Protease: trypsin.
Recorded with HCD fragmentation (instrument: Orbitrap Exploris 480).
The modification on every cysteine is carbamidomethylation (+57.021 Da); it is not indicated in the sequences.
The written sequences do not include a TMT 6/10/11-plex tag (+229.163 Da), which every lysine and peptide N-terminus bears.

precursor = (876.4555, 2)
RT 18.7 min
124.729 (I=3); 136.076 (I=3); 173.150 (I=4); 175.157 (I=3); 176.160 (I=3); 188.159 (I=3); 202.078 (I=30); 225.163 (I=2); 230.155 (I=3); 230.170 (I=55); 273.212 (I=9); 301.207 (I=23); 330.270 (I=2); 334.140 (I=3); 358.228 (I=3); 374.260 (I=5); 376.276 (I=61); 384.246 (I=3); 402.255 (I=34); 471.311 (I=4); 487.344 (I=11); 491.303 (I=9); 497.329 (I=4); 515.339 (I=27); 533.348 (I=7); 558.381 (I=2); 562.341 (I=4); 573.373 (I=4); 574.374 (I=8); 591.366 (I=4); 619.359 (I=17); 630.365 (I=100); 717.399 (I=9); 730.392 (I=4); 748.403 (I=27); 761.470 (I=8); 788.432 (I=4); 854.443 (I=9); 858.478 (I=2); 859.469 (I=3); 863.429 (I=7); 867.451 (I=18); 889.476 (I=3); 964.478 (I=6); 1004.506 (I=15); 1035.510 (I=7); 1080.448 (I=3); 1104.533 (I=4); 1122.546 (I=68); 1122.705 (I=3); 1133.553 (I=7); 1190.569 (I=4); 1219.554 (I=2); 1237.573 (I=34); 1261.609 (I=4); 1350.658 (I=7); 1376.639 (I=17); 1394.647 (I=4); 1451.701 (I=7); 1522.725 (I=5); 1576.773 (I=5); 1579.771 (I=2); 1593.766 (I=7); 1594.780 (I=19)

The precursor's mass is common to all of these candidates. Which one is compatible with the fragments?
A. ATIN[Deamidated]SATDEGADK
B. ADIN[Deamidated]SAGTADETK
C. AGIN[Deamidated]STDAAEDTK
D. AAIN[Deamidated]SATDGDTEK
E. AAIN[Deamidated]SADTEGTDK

(A)
Matched b and y ions: 24 for A, 4 for B, 6 for C, 5 for D and 6 for E.

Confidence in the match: almost certain, 99%
Labelled peaks: [(230.17, "intact tag"), (273.21, "a1"), (301.21, "b1"), (374.26, "a2"), (376.28, "y1"), (384.25, "b2-H2O"), (402.26, "b2"), (487.34, "a3"), (491.30, "y2"), (497.33, "b3-H2O"), (515.34, "b3"), (562.34, "y3"), (619.36, "y4"), (630.37, "b4"), (717.40, "b5"), (730.39, "y5-H2O"), (748.40, "y5"), (788.43, "b6"), (863.43, "y6"), (867.45, "parent-H2O^2"), (889.48, "b7"), (964.48, "y7"), (1004.51, "b8"), (1035.51, "y8"), (1104.53, "y9-H2O"), (1122.55, "y9"), (1133.55, "b9"), (1190.57, "b10"), (1219.55, "y10-H2O"), (1237.57, "y10"), (1261.61, "b11"), (1350.66, "y11"), (1376.64, "b12"), (1451.70, "y12")]